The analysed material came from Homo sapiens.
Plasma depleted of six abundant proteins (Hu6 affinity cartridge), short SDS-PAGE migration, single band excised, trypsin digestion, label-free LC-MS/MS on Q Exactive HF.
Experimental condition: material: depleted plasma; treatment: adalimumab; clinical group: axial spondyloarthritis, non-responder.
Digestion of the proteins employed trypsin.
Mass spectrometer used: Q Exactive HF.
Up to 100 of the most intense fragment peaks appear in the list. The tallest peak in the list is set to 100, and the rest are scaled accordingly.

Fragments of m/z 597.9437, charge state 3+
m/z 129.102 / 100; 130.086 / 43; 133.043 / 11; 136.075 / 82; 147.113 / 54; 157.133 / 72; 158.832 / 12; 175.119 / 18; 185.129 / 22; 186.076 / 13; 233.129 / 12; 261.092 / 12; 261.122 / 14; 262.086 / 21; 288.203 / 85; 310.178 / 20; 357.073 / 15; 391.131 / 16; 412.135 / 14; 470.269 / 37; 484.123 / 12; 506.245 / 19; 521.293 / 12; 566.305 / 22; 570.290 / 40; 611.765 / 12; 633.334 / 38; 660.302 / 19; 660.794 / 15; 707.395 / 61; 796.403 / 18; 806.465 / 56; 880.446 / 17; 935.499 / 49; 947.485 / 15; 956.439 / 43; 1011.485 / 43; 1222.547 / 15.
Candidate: ARIQ[+0.9840]YYC[+57.0215]HEPYYK
Probability: 0.95
PTMs: deamidation on Q4 and carbamidomethylation on C7
Formula: C83H114N20O23S
Theoretical neutral mass: 1790.8086 Da
Intensity explained: 45%
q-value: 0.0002
Measured neutral mass: 1790.809 Da
Order not shown by the fragments: A1-Q4, H8-E9
Peak labels: y1-H2O (129.102) | y1-NH3 (130.086) | imm(C(cam)) (133.043) | imm(Y) (136.075) | y1 (147.113) | y2 (310.178) | b4 (470.269) | y4 (570.290) | b9++ (611.765) | b5 (633.334) | b10++ (660.302) | b6 (796.403) | b7 (956.439) | b9 (1222.547)